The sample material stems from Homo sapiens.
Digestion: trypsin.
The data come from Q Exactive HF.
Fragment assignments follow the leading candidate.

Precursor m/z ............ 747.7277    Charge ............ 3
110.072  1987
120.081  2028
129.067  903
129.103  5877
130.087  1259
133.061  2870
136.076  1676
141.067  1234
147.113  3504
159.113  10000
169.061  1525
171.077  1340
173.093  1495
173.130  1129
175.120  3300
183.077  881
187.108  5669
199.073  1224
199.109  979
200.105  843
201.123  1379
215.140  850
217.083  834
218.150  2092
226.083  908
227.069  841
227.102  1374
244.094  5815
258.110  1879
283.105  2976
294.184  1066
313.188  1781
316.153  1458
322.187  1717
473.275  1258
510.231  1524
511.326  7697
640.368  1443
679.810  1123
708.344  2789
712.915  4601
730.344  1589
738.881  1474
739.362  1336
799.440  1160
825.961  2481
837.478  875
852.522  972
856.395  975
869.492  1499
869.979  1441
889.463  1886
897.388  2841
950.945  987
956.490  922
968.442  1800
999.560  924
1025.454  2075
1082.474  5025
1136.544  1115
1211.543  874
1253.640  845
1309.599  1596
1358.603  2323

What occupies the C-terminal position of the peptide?
Lysine (K).

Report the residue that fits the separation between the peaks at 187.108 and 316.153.
Gap of 129.045 observed, consistent with residue mass 129.043 for glutamate (E).

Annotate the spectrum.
{"147.113": "y(1)", "218.150": "y(2)", "159.113": "y(3)++", "511.326": "y(5)", "640.368": "y(6)", "852.522": "y(8)", "999.560": "y(9)", "712.915": "y(13)++", "825.961": "y(15)++", "187.108": "b(2)", "316.153": "b(3)", "129.103": "y(1)-H2O", "130.087": "y(1)-NH3", "201.123": "y(2)-NH3", "294.184": "PPV internal", "313.188": "PSK internal"}

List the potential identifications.
SVESTSPEPSKIM[Oxidation]LVEPPVAK, probability 99%